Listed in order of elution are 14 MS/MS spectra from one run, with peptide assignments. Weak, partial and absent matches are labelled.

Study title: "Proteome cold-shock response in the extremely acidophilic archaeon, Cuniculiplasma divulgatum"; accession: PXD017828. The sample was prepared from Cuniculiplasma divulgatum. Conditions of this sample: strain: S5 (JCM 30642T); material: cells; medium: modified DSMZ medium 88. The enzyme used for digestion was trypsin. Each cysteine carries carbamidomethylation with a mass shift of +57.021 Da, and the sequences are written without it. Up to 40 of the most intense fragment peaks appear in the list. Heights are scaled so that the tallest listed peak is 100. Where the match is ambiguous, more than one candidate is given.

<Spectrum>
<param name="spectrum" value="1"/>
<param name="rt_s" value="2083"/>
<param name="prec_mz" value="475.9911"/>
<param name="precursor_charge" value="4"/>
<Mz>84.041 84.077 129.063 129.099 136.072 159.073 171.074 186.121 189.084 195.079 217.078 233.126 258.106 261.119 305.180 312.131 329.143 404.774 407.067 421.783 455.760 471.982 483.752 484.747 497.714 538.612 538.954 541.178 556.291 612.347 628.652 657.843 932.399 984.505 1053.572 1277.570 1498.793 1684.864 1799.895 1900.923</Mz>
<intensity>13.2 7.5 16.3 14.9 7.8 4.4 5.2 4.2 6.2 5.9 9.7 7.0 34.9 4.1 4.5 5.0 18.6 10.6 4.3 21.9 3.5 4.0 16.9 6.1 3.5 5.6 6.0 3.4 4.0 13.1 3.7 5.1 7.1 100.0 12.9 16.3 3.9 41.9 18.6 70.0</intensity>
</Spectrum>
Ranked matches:
1. TDADGKPYPTKN[+0.9840]GIHGTK | 70%
2. something unlisted | 30%
Assignments: a2 189.084; b2 217.078; y3 305.180; y15(3+) 538.612; y6 612.347; y10 1053.572; y14 1498.793; y16 1684.864; y17 1799.895; precursor 1900.923

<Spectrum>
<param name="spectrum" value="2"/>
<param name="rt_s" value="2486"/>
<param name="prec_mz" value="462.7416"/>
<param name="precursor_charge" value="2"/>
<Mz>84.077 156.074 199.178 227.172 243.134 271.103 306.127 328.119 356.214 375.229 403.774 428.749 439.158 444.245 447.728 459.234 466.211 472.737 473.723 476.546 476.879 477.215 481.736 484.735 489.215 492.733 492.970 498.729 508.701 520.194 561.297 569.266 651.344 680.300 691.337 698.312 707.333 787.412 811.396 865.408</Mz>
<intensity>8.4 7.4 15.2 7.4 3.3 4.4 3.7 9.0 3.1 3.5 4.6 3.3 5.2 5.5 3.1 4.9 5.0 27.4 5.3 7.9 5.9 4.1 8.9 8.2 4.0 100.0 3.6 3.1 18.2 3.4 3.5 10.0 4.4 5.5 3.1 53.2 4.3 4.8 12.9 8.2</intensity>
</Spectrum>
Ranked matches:
1. IIELQGDH | 99%
Assignments: y1 156.074; a2 199.178; b2 227.172; y2 271.103; y3 328.119; b3 356.214; y4-17 439.158; y5 569.266; y6-18 680.300; y6 698.312; y7 811.396

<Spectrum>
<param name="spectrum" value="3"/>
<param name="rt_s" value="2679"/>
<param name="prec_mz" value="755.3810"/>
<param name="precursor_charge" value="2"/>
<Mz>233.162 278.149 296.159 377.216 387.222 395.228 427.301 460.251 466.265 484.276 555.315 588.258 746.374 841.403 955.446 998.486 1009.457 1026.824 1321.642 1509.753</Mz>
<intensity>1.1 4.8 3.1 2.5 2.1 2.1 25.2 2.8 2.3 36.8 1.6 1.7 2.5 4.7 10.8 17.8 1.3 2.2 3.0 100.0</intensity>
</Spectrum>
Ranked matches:
1. RGDVCGPVNAPPTVA | 90%
Assignments: int. PPT-18 278.149; int. PPT 296.159; y4 387.222; int. PPTV 395.228; y5-18 466.265; y5 484.276; y6 555.315; b5 588.258; precursor-18(2+) 746.374; b8 841.403; b9 955.446; b10-17 1009.457; b13 1321.642; precursor 1509.753

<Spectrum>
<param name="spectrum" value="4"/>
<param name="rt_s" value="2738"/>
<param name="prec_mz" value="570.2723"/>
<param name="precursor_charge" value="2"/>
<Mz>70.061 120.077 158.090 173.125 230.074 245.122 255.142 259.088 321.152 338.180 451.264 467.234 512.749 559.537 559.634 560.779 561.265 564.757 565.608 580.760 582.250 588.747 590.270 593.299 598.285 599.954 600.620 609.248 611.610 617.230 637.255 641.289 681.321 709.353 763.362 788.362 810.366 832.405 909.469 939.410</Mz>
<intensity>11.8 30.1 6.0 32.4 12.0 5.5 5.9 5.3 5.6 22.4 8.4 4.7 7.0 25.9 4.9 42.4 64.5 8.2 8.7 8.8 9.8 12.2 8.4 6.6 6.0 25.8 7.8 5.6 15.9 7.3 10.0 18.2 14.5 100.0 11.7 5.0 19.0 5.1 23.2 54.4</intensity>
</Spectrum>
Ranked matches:
1. DNTVEEIYR selected as M+1 | 95%
Assignments: y1-17 158.090; b2 230.074; y2-17 321.152; y2 338.180; y3 451.264; precursor-17(2+) 561.265; y5 709.353; y7 909.469

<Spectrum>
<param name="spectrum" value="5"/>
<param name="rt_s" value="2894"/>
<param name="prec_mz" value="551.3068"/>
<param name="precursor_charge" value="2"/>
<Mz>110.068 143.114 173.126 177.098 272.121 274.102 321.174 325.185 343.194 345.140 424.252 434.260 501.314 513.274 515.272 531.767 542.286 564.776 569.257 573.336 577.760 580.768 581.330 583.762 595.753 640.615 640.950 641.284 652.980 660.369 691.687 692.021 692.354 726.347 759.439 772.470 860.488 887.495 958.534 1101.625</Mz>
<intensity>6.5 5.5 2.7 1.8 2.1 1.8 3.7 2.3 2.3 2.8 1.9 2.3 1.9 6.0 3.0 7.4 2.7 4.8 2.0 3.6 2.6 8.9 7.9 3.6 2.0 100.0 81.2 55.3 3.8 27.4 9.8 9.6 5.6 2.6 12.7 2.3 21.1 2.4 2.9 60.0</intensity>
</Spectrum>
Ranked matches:
1. AAADSALLNVR selected as M+1 | 70%
2. something unlisted | 30%
Assignments: y4 501.314; precursor-17(2+) 542.286; y7 772.470; y8 887.495; y9 958.534

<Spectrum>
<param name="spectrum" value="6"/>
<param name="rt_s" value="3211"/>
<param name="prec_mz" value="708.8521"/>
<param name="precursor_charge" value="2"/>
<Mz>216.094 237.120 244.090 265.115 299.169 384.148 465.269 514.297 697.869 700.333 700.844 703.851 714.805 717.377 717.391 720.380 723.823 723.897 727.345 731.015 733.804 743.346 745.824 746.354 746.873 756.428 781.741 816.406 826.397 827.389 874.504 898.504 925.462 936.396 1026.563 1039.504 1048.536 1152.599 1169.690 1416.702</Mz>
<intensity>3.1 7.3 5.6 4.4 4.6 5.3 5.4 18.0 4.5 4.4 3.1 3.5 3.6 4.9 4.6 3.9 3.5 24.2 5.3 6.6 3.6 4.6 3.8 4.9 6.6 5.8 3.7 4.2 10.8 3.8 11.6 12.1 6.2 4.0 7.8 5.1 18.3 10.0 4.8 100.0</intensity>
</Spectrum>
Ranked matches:
1. TYLNVTFSSEGAK | 85%
2. something unlisted | 15%
Assignments: a2 237.120; b2 265.115; precursor-17(2+) 700.333; y8 826.397; y9 925.462; y10 1039.504; y11 1152.599; precursor 1416.702

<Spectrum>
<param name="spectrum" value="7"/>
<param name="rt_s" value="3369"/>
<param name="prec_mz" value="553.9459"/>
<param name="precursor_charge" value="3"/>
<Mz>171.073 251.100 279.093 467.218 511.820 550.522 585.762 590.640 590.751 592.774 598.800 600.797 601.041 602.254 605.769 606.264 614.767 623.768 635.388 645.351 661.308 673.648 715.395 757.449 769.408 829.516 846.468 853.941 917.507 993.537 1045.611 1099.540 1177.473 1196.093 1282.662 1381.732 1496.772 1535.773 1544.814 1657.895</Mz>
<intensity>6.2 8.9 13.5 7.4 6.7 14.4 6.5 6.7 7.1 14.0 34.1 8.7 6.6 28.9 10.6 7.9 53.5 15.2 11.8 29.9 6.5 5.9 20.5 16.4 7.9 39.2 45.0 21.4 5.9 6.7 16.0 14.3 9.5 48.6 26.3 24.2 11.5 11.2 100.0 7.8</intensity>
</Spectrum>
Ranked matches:
1. YDVN[+0.9840]GIEVHDLGLSK | 30%
2. something unlisted | 70%
Assignments: a2 251.100; b2 279.093; y7 769.408; y12 1282.662; y13 1381.732; y14 1496.772

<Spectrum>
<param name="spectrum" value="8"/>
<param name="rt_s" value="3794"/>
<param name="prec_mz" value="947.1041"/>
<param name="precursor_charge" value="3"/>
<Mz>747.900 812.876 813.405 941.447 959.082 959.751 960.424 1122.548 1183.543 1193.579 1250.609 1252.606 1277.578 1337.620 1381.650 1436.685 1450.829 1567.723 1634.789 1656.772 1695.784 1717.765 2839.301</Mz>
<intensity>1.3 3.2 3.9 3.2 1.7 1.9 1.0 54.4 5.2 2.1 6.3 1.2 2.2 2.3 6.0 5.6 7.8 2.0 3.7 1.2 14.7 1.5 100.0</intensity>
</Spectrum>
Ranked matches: unassigned

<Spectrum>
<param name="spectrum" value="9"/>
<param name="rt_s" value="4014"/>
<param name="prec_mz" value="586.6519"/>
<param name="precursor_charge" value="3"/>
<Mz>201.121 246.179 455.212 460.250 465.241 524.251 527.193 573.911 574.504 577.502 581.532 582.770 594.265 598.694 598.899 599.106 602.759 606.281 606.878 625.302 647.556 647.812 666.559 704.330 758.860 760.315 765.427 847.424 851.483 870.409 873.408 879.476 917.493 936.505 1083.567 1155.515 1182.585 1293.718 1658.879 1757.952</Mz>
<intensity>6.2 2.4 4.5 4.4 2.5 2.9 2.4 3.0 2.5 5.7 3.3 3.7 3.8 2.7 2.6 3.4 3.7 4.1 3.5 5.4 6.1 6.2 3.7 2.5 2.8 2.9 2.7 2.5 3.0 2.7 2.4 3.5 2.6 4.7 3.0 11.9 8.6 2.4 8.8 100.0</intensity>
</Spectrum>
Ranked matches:
1. VEVHPLFGEYDLIVK | 99%
Assignments: a2 201.121; y2 246.179; y8-17(2+) 460.250; b4 465.241; y13(2+) 765.427; a8 851.483; b8 879.476; y8 936.505; y9 1083.567; y11 1293.718; y14 1658.879; precursor 1757.952

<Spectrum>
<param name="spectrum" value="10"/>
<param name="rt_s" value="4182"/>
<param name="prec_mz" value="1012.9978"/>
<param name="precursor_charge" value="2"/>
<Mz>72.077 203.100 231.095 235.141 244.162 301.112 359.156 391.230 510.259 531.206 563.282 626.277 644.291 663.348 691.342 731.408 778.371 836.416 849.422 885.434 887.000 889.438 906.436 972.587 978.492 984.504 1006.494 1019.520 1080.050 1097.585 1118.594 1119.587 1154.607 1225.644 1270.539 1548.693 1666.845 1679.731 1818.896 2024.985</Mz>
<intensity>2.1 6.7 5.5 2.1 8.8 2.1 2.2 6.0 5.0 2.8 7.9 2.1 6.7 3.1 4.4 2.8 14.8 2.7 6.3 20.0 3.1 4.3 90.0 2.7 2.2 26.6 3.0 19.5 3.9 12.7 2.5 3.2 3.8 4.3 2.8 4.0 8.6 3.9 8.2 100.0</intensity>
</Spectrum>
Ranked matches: unidentified

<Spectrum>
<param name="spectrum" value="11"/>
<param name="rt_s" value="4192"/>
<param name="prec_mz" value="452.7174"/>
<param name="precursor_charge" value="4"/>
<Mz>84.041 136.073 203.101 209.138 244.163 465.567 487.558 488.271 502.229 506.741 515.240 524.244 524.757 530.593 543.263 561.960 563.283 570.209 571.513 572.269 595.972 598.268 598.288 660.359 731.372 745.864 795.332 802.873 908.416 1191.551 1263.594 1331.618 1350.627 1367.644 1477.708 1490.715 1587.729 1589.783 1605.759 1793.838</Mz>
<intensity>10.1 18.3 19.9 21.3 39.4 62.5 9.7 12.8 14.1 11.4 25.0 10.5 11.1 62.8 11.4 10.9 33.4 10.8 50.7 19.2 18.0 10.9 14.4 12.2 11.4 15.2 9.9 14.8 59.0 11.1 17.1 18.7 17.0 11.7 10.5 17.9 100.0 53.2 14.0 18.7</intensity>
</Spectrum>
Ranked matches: no confident match

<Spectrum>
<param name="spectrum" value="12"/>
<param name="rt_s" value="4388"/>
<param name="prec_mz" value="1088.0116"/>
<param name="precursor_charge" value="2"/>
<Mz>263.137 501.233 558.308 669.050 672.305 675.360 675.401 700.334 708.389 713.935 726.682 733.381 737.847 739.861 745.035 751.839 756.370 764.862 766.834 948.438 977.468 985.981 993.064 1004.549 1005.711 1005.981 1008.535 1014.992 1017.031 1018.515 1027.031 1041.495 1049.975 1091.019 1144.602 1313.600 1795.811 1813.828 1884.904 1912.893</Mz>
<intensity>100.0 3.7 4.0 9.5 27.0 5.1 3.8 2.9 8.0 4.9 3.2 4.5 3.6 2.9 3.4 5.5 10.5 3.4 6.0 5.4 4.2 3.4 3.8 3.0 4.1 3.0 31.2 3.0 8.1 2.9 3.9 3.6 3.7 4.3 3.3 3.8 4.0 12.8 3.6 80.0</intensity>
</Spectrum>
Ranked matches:
1. ASVQDVNAFVIGGHGDDMVPF | 50%
2. something unlisted | 50%
Assignments: y2 263.137; b5 501.233; b19-17(2+) 948.438; b11 1144.602; b18-18 1795.811; b18 1813.828; a19 1884.904; b19 1912.893

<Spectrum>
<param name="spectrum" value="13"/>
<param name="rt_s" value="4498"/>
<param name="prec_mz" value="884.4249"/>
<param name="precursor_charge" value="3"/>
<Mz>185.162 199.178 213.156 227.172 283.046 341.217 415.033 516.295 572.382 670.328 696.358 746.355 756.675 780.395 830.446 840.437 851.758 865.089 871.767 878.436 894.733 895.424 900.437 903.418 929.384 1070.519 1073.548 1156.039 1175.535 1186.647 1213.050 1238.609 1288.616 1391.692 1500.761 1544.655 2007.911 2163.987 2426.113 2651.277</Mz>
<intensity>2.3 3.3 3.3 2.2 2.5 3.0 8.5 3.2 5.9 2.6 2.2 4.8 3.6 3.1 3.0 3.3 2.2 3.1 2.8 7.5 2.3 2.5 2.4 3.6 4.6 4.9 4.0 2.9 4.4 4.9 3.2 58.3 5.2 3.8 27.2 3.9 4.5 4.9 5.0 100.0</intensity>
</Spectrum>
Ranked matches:
1. IINFGVGEPDFTTPAGEINYAFEK with a sodium ion in place of a proton (+21.982 Da); the site is not settled | 40%
2. something unlisted | 60%
Assignments: a2 199.178; b2 227.172; b3 341.217; y12(2+) 670.328; precursor-18(3+) 878.436; y16(2+) 900.437; y9 1070.519; y21(2+) 1156.039; y22(2+) 1213.050; y11 1238.609; y18 2007.911; y20 2163.987; precursor 2651.277

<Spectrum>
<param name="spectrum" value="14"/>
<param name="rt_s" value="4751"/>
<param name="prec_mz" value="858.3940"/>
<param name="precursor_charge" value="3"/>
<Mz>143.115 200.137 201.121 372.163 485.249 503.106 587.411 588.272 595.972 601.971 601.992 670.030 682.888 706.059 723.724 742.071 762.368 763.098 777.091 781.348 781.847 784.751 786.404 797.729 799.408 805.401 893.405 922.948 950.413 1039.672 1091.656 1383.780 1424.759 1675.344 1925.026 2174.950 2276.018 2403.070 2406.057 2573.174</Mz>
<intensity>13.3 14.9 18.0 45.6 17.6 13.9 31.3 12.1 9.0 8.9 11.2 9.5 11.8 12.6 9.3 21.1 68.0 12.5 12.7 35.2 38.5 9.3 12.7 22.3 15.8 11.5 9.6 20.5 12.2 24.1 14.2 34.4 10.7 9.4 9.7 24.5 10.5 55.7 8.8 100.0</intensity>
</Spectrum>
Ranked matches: no confident match